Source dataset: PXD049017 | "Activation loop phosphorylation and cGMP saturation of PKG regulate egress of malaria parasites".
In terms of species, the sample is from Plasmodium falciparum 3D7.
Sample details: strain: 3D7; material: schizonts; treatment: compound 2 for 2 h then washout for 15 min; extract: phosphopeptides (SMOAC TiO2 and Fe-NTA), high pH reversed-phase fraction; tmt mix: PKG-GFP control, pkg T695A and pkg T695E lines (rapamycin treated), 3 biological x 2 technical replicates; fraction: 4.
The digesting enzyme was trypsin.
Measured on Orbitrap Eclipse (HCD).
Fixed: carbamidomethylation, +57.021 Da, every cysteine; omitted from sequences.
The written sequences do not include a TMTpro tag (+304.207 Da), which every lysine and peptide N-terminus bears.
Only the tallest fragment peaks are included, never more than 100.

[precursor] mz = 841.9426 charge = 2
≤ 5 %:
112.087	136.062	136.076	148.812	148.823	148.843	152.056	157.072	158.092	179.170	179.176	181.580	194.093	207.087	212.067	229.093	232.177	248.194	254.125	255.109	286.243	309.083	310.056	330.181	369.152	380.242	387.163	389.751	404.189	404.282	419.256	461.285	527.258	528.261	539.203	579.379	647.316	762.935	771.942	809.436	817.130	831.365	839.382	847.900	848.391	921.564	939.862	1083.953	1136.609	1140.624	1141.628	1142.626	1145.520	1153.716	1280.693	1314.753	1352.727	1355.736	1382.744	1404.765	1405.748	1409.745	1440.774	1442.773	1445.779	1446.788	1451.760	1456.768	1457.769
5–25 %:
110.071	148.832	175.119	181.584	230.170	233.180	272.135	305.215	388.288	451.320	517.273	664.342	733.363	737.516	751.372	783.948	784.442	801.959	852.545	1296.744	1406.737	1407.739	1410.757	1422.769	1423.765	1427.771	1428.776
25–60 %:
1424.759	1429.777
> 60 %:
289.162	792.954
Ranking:
1) KDS(ph)FLDNR - 99%
Modifications: phosphorylation on S3
Formula: C58[13C]14H118N15[15N]4O24P
Intensity explained: 42%
Cleavages seen: 7 of 7
Protein match: Pv-fam-g protein (PF3D7_1455300, Q8IKS5)
Location: 290-297
Taxon: Plasmodium falciparum
Measured neutral mass: 1681.871 Da
Order not shown by the fragments: none
Assigned peaks:
112.087: Imm-R-NH3
158.092: y1-NH3
175.119: y1
272.135: y2-NH3
289.162: y2
305.215: intact tag
387.163: y3-NH3
404.189: y3
517.273: y4
647.316: y5-NH3
664.342: y5
733.363: y6-H3PO4
737.516: b1
792.954: precursor-H3PO4++
848.391: y7-H3PO4
852.545: b2
921.564: b3-H3PO4
1296.744: b6-H3PO4